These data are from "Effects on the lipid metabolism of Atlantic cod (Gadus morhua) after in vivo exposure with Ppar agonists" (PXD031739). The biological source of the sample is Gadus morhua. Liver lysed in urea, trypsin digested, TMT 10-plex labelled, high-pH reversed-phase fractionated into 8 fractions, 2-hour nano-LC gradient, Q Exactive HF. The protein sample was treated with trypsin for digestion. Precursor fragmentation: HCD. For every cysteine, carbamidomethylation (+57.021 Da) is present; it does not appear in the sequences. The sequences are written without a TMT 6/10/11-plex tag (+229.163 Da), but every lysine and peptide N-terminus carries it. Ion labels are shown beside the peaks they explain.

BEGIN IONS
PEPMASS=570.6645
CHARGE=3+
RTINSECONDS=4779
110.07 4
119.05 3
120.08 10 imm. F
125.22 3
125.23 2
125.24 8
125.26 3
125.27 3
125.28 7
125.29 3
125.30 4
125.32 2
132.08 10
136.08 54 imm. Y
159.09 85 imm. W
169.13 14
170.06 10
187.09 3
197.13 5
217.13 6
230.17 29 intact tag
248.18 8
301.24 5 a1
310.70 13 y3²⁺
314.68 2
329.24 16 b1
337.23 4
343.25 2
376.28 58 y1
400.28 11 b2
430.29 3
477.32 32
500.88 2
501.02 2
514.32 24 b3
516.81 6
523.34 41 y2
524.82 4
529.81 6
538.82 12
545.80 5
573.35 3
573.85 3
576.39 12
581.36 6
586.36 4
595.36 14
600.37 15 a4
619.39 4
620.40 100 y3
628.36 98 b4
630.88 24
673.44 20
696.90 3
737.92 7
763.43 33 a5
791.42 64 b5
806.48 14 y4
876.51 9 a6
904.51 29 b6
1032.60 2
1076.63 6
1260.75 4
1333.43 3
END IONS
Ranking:
* VANNYLWPFK	0.99
PTMs: only the fixed ones
Calculated mass: 1708.9707 Da
Precursor error: +0.6 ppm
Share of listed intensity explained: 71%
From protein: Large ribosomal subunit protein uL30 (RPL7, A0A8C5FBC6)
Residues: 229-238
Protein's organism: Gadus morhua
Measured neutral mass: 1708.972 Da
Stretches of unproven order: none